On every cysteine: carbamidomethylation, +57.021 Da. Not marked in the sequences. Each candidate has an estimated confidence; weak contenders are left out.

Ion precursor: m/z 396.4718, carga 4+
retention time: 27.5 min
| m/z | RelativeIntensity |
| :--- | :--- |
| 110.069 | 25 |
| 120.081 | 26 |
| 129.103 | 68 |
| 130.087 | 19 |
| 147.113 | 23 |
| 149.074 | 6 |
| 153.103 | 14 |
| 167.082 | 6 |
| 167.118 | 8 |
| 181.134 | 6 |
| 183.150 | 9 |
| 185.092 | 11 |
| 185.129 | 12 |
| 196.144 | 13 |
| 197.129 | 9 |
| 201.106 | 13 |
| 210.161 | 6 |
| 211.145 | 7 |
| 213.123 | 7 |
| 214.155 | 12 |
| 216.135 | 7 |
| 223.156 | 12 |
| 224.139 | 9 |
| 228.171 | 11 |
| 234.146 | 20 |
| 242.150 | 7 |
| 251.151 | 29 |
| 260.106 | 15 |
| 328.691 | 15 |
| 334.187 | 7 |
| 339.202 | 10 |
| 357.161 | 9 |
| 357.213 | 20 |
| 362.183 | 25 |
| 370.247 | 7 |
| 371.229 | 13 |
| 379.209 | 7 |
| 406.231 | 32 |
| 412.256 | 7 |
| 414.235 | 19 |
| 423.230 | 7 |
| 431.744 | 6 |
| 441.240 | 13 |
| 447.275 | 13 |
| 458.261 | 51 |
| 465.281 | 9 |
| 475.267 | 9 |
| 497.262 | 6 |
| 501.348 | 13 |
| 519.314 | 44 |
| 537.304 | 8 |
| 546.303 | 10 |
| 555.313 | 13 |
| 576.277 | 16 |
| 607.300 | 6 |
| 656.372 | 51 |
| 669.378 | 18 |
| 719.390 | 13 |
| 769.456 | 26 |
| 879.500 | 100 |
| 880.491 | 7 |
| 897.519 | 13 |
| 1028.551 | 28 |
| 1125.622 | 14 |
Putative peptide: KVETPMQLHLATSK, very strong
PTMs: none
Share of listed intensity explained: 66%
Organism: Sordaria macrospora
Marked peaks:
129.103: y1-18
130.087: y1-17
147.113: y1
185.129: int LA
210.161: b2-18
211.145: b2-17
214.155: int QL-28
216.135: y2-18
223.156: int LH-28
228.171: b2
234.146: y2
242.150: int QL
251.151: int LH
260.106: int MQ
328.691: y6^2
339.202: b3-18
357.161: int PMQ
357.213: b3
379.209: int QLH
406.231: y4
441.240: b4-17
458.261: b4
519.314: y5
537.304: b5-18
555.313: b5
607.300: int PMQLH
656.372: y6
769.456: y7
879.500: y8-18
880.491: y8-17
897.519: y8
1028.551: y9
1125.622: y10

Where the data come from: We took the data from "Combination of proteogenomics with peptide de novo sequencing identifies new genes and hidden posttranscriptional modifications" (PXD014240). This one is from Sordaria macrospora. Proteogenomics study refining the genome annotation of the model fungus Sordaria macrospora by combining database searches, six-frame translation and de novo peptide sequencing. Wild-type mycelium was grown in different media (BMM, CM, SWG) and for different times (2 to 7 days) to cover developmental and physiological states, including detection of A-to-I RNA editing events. Sample conditions: strain: R19027 (wild type); genotype: wild type; genome: PRJNA391581; material: mycelium; time: 7 days; medium: BMM liquid medium; method: trypsin digestion, pH 8. The proteins were cleaved with trypsin.